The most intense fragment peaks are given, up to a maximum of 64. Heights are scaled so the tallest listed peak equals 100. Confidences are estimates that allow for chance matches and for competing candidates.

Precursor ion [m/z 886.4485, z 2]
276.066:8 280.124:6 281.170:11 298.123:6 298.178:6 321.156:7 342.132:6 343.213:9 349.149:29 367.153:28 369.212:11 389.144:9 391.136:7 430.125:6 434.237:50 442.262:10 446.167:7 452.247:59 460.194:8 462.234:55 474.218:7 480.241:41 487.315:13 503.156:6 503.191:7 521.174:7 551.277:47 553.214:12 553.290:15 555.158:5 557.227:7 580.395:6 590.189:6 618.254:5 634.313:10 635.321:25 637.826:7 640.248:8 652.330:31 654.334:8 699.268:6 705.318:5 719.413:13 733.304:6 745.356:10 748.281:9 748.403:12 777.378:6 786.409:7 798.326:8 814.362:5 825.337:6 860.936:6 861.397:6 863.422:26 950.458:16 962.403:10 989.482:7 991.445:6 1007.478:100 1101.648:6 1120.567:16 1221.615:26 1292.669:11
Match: [Gln->pyro-Glu]-QAPSIATIGSTC[Carbamidomethyl]DLNLK (0.99)
Modifications: cyclisation to pyroglutamate on the N-terminus and carbamidomethylation on C12; Error: +0.1 ppm; Share of listed intensity explained: 59%; Cleavages seen: 8 of 16; Residues the ladder does not order: Q1-P3, S4-I5, T11-D13, L14-K17
Assignments:
m/z 487.315: y(4)
m/z 863.422: y(7)
m/z 950.458: y(8)
m/z 1007.478: y(9)
m/z 1120.567: y(10)
m/z 1221.615: y(11)
m/z 1292.669: y(12)
m/z 280.124: b(3)
m/z 480.241: b(5)
m/z 551.277: b(6)
m/z 652.330: b(7)
m/z 745.356: y(6)-NH3
m/z 989.482: y(9)-H2O
m/z 637.826: y(12)-H2O++
m/z 786.409: y(15)-H2O++
m/z 349.149: b(4)-H2O
m/z 462.234: b(5)-H2O
m/z 634.313: b(7)-H2O
m/z 452.247: a(5)
m/z 276.066: C[Carbamidomethyl]D internal
m/z 369.212: APSI internal
m/z 389.144: C[Carbamidomethyl]DL internal
m/z 503.191: C[Carbamidomethyl]DLN internal

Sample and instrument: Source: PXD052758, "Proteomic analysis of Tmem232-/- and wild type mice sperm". Taxon: Mus musculus. Sample conditions: material: sperm from caudal epididymis; time: 8 weeks old; multiplexed genotypes: Tmem232 knockout and wild type. The peptides result from digestion with trypsin. These spectra were measured on timsTOF Pro. Fragments with a clear isotope pattern were recalculated as singly charged ions.